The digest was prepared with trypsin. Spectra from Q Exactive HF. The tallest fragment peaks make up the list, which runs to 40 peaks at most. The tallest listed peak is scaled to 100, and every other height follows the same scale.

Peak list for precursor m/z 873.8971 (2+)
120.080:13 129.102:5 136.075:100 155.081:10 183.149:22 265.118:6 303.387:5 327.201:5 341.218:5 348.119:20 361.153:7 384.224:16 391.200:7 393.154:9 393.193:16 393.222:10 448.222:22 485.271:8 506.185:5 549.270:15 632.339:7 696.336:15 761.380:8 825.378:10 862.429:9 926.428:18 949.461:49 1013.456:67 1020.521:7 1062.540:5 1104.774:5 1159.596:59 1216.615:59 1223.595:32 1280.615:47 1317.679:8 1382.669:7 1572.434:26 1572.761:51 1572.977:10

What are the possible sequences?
{"DSYTGPISTEFTGPM[+15.9949]K": 0.99}

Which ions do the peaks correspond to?
120.080 is F immonium, 129.102 is y1-H2O, 136.075 is Y immonium, 155.081 is GP internal, 265.118 is YT internal, 327.201 is y3-CH4SO, 348.119 is b3-H2O, 384.224 is y4-CH4SO, 391.200 is y3, 448.222 is y4, 485.271 is y5-CH4SO, 506.185 is b5-H2O, 549.270 is y5, 632.339 is y6-CH4SO, 696.336 is y6, 761.380 is y7-CH4SO, 825.378 is y7, 862.429 is y8-CH4SO, 926.428 is y8, 949.461 is y9-CH4SO, 1013.456 is y9, 1062.540 is y10-CH4SO, 1159.596 is y11-CH4SO, 1216.615 is y12-CH4SO, 1223.595 is y11, 1280.615 is y12

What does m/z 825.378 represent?
For m/z 825.378, the assignment is y7: the last 7 residues (EFTGPMK), charge 1+.